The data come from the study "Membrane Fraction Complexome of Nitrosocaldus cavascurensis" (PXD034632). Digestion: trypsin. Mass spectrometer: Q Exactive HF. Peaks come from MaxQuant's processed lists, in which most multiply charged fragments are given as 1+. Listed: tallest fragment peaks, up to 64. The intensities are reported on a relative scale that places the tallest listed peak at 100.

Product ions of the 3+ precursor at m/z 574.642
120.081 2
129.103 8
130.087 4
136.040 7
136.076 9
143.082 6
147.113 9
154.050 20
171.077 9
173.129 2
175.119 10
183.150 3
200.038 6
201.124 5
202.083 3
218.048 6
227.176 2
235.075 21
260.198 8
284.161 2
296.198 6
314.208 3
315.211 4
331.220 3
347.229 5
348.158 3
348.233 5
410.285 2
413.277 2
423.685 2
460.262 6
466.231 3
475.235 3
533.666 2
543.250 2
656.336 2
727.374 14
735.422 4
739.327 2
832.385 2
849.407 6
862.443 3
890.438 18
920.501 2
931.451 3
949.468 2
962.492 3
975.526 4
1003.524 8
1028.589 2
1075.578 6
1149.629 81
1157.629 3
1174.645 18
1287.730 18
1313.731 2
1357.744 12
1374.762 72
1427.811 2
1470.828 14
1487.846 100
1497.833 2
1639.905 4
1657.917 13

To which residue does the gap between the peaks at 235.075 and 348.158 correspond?
The interval measures 113.083 and matches leucine or isoleucine (L/I), residue mass 113.084.

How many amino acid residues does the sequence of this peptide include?
Its length is 14 residues.

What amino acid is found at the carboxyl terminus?
Residue: arginine (R).

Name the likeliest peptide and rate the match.
- SM[Oxidation]LSIVLLHHDERR	confident

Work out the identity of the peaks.
mz,ion
175.119,y1
331.220,y2
460.262,y3
849.407,y6
962.492,y7
1075.578,y8
1174.645,y9
1287.730,y10
1374.762,y11
1487.846,y12
235.075,b2
348.158,b3
832.385,y6-NH3
1157.629,y9-NH3
1357.744,y11-NH3
1470.828,y12-NH3
735.422,y12-H2O²⁺
171.077,b2-CH4SO
284.161,b3-CH4SO
173.129,internal LS-CO
201.124,internal LS
227.176,internal LL
296.198,internal LSI-H2O
314.208,internal LSI
413.277,internal LSIV

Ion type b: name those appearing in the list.
b2 and b3.

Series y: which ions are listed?
y1, y2, y3, y6, y7, y8, y9, y10, y11 and y12.

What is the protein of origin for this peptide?
Putative glycosyl transferase family protein (NCAV_1277, A0A2K5AS65), residues 57 to 70.